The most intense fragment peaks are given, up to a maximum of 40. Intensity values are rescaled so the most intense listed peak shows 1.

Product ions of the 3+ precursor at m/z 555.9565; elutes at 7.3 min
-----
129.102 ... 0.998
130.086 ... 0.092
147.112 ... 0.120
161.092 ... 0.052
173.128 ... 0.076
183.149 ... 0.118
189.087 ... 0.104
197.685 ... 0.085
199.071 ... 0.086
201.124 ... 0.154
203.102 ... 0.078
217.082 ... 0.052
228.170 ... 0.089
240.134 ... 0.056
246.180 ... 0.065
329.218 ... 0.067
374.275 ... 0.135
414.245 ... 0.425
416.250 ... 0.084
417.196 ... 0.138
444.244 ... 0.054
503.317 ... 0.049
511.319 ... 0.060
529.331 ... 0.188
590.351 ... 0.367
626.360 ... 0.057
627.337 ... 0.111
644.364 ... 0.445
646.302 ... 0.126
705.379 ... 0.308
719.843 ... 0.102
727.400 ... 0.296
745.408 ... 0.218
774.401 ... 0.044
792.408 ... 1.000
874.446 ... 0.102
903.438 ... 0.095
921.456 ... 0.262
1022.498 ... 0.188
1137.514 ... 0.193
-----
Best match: KVTSLDTESDSEKVK
Estimated confidence: confident
Mods: none; Molecular formula: C69H120N18O29; Calculated monoisotopic mass: 1664.8469 Da; Matched intensity: 87%; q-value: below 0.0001; Protein: FAD-binding domain-containing protein (SMACR_06900, A0A8S8ZUA5); Residues: 299-313; Organism: Sordaria macrospora
Fragment annotation:
-----
129.102 ... 0.998 y1-18
130.086 ... 0.092 y1-17
147.112 ... 0.120 y1
161.092 ... 0.052 int TS-28
173.128 ... 0.076 int VT-28
183.149 ... 0.118 unassigned
189.087 ... 0.104 int TS
197.685 ... 0.085 unassigned
199.071 ... 0.086 int DT-18
201.124 ... 0.154 int VT
203.102 ... 0.078 unassigned
217.082 ... 0.052 int DT
228.170 ... 0.089 b2
240.134 ... 0.056 unassigned
246.180 ... 0.065 y2
329.218 ... 0.067 b3
374.275 ... 0.135 y3
414.245 ... 0.425 unassigned
416.250 ... 0.084 b4
417.196 ... 0.138 int TSLD
444.244 ... 0.054 int SEKV
503.317 ... 0.049 y4
511.319 ... 0.060 b5-18
529.331 ... 0.188 b5
590.351 ... 0.367 y5
626.360 ... 0.057 unassigned
627.337 ... 0.111 b6-17
644.364 ... 0.445 b6
646.302 ... 0.126 unassigned
705.379 ... 0.308 y6
719.843 ... 0.102 y13^2+
727.400 ... 0.296 b7-18
745.408 ... 0.218 b7
774.401 ... 0.044 y7-18
792.408 ... 1.000 y7
874.446 ... 0.102 b8
903.438 ... 0.095 y8-18
921.456 ... 0.262 y8
1022.498 ... 0.188 y9
1137.514 ... 0.193 y10
-----

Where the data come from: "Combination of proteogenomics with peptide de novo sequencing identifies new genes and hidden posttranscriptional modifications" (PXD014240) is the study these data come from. In terms of species, the sample is from Sordaria macrospora. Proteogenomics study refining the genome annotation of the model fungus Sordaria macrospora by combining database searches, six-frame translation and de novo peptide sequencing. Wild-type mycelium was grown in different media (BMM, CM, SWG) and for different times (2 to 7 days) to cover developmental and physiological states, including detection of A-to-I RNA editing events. Sample conditions: strain: R19027 (wild type); genotype: wild type; genome: PRJNA391581; material: mycelium; time: 7 days; medium: BMM liquid medium; method: trypsin digestion, pH 8. Digest: trypsin.